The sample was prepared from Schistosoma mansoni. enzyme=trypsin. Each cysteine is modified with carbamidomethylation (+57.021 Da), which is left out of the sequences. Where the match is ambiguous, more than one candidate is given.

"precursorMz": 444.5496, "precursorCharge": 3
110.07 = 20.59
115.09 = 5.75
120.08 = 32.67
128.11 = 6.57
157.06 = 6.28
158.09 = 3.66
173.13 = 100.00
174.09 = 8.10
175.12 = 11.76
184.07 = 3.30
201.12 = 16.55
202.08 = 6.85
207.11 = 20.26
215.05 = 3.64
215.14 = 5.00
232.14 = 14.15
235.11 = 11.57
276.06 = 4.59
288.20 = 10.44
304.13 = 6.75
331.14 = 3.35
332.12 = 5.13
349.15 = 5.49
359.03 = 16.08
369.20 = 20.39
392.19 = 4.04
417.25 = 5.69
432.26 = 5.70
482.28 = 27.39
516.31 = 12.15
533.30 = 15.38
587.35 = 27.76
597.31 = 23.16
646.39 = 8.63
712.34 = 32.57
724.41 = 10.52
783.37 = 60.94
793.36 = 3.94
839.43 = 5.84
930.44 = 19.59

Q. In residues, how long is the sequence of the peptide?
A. 12 residues in total.

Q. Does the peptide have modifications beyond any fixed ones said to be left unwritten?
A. No, none to report.

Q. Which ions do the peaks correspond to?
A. 110.07 (Imm-H), 120.08 (Imm-F), 158.09 (y1-NH3), 173.13 (a2), 174.09 (int(NS-CO)), 175.12 (y1), 184.07 (int(NS-H2O)), 201.12 (b2), 202.08 (int(NS)), 207.11 (int(SF-CO)), 232.14 (y2), 235.11 (int(SF)), 331.14 (int(NSF-H2O)), 349.15 (int(NSF)), 369.20 (y3), 392.19 (y7²⁺), 482.28 (y4), 597.31 (y5), 712.34 (y6), 783.37 (y7), 930.44 (y8)

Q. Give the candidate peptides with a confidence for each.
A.
1) SLNSFADDIHGR (99%)
Another precursor seems to contribute: ACDFDHAVELR (3+, m/z 444.87): 288.20 (y2), 417.25 (y3), 516.31 (y4), 587.35 (y5), 724.41 (y6), 839.43 (y7)